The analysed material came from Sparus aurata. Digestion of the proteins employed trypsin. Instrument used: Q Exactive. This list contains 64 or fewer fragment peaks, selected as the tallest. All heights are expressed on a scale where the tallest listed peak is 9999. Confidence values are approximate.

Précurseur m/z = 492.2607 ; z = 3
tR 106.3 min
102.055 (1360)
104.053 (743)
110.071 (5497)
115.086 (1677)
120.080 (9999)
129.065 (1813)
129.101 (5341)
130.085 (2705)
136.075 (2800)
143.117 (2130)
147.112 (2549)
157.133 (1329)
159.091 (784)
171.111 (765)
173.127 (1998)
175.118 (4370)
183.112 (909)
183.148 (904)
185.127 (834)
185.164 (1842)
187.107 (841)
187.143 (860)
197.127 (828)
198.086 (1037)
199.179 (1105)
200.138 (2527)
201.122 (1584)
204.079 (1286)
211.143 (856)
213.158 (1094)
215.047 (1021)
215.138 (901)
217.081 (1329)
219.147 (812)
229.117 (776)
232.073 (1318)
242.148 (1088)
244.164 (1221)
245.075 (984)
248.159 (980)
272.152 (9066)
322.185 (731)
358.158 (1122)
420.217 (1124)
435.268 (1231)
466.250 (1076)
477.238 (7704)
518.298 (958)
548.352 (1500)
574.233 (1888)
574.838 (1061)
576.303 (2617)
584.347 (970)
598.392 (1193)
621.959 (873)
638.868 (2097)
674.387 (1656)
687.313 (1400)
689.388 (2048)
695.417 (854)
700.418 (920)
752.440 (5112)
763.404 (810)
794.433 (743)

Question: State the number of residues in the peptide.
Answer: The peptide has 14 residues.

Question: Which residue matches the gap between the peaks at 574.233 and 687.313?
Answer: A difference of 113.080 is observed; it matches leucine or isoleucine (L/I), residue mass 113.084.

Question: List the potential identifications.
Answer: TDIDEIVLVGGSTR
Reliability: 99%
Runners-up: none in contention

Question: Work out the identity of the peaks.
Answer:
175.12  y1
420.22  y4
477.24  y5
576.30  y6
689.39  y7
217.08  b2
574.23  b5
687.31  b6
102.06  immonium E

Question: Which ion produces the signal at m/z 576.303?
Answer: m/z 576.303 is identified as y6, representing the last 6 residues (VGGSTR), charge 1+.

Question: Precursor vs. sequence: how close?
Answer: The theoretical m/z is 492.2631, which gives an error of -4.9 ppm.

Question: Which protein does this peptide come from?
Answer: Endoplasmic reticulum chaperone BIP (HSPA5, A0A671V0X6), residues 360 to 373.